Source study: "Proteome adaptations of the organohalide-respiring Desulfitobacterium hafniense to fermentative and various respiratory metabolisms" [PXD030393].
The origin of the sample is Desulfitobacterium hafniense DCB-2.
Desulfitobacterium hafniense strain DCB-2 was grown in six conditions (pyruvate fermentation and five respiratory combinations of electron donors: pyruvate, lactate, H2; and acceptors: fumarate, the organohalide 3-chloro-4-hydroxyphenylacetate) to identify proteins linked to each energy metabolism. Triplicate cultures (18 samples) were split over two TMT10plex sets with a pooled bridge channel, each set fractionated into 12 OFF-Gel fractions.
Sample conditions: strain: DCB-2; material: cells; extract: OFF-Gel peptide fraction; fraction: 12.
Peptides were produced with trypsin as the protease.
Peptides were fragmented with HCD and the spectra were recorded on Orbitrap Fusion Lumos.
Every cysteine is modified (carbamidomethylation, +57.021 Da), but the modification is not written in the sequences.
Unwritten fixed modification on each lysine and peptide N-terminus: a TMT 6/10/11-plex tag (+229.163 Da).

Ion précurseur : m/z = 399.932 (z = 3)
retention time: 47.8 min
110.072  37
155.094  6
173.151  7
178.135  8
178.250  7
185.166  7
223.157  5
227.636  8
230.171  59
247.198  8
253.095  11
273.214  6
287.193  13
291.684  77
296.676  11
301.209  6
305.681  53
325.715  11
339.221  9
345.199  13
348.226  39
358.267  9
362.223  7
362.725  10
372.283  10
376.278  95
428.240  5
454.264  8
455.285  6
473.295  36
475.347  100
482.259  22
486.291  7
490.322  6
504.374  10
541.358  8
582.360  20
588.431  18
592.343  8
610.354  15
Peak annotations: 376.278 = y1 | 475.347 = y2 | 588.431 = y3 | 301.209 = b1 | 610.354 = b4 | 305.681 = b4++ | 362.223 = b5++ | 358.267 = y1-H2O | 592.343 = b4-H2O | 296.676 = b4-H2O++ | 273.214 = a1 | 582.360 = a4 | 110.072 = immonium H | 230.171 = whole tag
Best hit: AAHTIVK - 0.85; AATHIVK - 0.10
Calculated monoisotopic mass: 1196.7647 Da
Share of listed intensity explained: 56%
Bonds covered: 4 of 6
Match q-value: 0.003
Protein: FMN-binding domain protein (Dhaf_0717, B8FVZ5)
Protein positions: 152-158
Organism: Desulfitobacterium hafniense
Neutral mass: 1196.774 Da
Order not shown by the fragments: A2-T4